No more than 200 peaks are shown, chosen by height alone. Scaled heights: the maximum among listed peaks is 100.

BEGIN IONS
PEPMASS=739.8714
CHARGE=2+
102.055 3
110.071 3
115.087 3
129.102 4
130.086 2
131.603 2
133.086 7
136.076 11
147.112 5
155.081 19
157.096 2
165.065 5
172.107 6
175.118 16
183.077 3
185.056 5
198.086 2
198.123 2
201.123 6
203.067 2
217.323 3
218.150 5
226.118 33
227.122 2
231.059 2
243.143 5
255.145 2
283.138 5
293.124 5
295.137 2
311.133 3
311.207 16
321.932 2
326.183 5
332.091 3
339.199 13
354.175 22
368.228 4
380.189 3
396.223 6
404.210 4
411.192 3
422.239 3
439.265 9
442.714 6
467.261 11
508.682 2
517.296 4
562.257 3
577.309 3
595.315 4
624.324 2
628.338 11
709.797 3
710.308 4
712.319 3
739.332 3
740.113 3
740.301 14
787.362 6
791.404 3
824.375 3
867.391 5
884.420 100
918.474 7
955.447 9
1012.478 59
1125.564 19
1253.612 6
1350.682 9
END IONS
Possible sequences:
#1 GAPGAIGAPGPAGASGDR (prob. 99%)
Elemental formula: C61H99N21O22
Calculated monoisotopic mass: 1477.7274 Da
Precursor mass error: +0.6 ppm
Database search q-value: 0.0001
Precursor neutral mass: 1477.728 Da
Peak identities:
175.12	y1+
562.26	y6+
787.36	y9+
884.42	y10+
442.71	y10++
955.45	y11+
1012.48	y12+
1125.56	y13+
1253.61	y15+
1350.68	y16+
226.12	b3+
283.14	b4+
354.18	b5+
467.26	b6+
595.32	b8+
867.39	y10-NH3+
577.31	b8-H2O+
198.12	a3+
255.15	a4+
326.18	a5+
439.27	a6+
155.08	PG internal
339.20	PGAI internal
380.19	PGPAG internal
396.22	PGAIG internal
227.12	b3+ 13C

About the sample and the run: Source species: Rattus norvegicus. Sample conditions: material: bone marrow mesenchymal stem cells (lysate); pull-down: anti-IPO7 antibody; extract: immunoprecipitate. The proteins had been digested by trypsin. The peptides were measured on Q Exactive. The software merged each recognised isotope cluster into one peak at charge 1.